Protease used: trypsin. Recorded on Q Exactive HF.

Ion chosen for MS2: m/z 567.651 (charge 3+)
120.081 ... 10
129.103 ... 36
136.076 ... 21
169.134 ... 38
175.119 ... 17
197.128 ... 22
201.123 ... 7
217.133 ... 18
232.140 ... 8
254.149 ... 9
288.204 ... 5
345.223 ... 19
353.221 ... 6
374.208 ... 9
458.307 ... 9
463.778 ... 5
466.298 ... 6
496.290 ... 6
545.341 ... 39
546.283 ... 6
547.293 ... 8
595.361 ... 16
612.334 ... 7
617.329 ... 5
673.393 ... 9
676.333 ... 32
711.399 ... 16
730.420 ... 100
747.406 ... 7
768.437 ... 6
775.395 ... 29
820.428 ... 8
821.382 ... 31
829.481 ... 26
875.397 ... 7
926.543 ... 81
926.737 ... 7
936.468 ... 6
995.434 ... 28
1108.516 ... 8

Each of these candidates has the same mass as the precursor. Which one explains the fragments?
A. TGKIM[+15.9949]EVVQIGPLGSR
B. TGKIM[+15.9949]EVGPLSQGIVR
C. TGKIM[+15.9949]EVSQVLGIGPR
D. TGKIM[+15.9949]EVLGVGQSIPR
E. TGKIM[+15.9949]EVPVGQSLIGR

Pick E, TGKIM[+15.9949]EVPVGQSLIGR. Matched b and y ions by option: 6 for A, 6 for B, 6 for C, 6 for D and 13 for E.

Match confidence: 0.99
Assigned peaks: 169.134 (int VP-CO), 175.119 (y1), 197.128 (int VP), 201.123 (int SL), 232.140 (y2), 254.149 (int PVG), 345.223 (y3), 353.221 (int VPVG), 458.307 (y4), 463.778 (y9++), 545.341 (y5), 547.293 (b5), 612.334 (b6-CH4SO), 673.393 (y6), 676.333 (b6), 711.399 (b7-CH4SO), 730.420 (y7), 747.406 (a7), 775.395 (b7), 829.481 (y8), 926.543 (y9)